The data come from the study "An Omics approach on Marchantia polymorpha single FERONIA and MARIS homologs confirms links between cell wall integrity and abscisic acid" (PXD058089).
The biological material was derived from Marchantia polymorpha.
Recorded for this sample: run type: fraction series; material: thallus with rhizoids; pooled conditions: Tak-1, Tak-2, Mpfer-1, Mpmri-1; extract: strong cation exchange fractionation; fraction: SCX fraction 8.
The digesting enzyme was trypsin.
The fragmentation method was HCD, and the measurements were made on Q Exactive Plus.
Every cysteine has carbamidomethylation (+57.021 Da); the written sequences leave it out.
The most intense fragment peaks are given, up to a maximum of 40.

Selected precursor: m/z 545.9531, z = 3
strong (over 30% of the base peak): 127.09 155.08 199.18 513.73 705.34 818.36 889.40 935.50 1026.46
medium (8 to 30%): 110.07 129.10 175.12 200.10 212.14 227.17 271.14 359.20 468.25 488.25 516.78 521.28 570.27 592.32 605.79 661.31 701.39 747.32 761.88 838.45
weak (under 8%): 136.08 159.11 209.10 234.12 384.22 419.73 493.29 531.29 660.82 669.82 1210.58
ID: LIAQALHAAGSDESPR
Chance of being right: 99%
Mods: none; Error: -0.1 ppm; Explained intensity: 64%; Measured neutral mass: 1634.837 Da; Stretches of unproven order: G10-D12, S14-P15
Fragment matches:
199.18: a2
705.34: y14(2+)
889.40: y9
818.36: y8
1026.46: y10
513.73: y10(2+)
227.17: b2
271.14: internal AQA
747.32: y7
761.88: y15(2+)
110.07: immonium H
200.10: internal AQ
175.12: y1
488.25: y4
605.79: y12(2+)
661.31: y13-NH3(2+)
359.20: y3
570.27: y11(2+)
660.82: y13-H2O(2+)
669.82: y13(2+)
1210.58: y12
209.10: internal HA
384.22: internal IAQA